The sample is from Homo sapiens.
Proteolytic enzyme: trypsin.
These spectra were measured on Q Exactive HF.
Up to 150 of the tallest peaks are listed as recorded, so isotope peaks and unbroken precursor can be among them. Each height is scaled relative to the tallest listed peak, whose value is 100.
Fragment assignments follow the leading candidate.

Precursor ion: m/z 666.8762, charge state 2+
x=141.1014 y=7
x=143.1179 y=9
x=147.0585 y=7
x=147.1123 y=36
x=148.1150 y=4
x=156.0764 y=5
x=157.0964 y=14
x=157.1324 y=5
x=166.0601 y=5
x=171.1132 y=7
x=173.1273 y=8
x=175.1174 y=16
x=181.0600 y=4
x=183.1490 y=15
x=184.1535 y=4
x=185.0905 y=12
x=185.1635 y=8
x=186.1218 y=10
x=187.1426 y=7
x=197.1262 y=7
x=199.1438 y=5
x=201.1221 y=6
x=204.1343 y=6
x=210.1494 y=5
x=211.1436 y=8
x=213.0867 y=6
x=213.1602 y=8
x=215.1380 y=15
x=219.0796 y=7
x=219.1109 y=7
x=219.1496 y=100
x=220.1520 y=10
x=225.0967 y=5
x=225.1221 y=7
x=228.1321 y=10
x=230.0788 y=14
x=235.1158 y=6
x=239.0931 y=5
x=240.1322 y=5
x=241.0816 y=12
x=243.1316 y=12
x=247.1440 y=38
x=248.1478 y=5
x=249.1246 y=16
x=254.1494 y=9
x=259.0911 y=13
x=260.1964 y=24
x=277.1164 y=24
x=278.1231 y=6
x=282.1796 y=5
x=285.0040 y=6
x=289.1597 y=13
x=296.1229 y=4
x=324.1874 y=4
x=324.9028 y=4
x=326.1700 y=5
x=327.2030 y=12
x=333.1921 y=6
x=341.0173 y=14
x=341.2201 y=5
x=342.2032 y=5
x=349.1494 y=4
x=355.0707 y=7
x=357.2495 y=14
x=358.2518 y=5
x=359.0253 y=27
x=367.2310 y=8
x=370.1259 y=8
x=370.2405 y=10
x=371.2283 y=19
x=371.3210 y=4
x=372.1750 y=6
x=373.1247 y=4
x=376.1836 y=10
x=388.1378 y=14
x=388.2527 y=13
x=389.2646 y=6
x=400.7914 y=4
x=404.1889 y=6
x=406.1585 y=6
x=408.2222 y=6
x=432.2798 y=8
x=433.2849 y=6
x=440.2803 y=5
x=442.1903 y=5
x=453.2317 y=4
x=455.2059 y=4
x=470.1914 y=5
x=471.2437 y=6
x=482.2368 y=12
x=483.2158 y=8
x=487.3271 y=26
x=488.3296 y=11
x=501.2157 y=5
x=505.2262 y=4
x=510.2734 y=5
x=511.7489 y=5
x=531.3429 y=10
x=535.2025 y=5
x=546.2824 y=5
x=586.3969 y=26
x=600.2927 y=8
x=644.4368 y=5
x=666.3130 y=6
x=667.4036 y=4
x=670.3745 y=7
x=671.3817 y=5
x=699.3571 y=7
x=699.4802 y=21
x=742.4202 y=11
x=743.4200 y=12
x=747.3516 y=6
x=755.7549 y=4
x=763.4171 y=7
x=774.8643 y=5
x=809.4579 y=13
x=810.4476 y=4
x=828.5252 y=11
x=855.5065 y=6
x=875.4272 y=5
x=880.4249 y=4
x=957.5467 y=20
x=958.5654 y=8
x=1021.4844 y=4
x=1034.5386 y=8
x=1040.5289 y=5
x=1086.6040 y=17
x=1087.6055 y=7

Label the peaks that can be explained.
147.1123 = y1, 260.1964 = y2, 388.2527 = y3, 487.3271 = y4, 586.3969 = y5, 699.4802 = y6, 828.5252 = y7, 957.5467 = y8, 1086.6040 = y9, 247.1440 = b2, 376.1836 = b3, 505.2262 = b4, 747.3516 = b6, 371.2283 = y3-NH3, 219.1496 = a2, 327.2030 = internal VVQ, 341.2201 = internal VQI, 342.2032 = internal EIV, 370.1259 = internal EEE-H2O, 372.1750 = internal EEI, 388.1378 = internal EEE, 406.1585 = internal FEE, 471.2437 = internal EEIV, 501.2157 = internal EEEI, 535.2025 = internal FEEE, 148.1150 = y1 M+1, 220.1520 = a2 M+1, 248.1478 = b2 M+1, 488.3296 = y4 M+1, 1087.6055 = y9 M+1

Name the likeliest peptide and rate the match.
VFEEEIVVQIK [secure]

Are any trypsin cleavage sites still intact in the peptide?
It has none.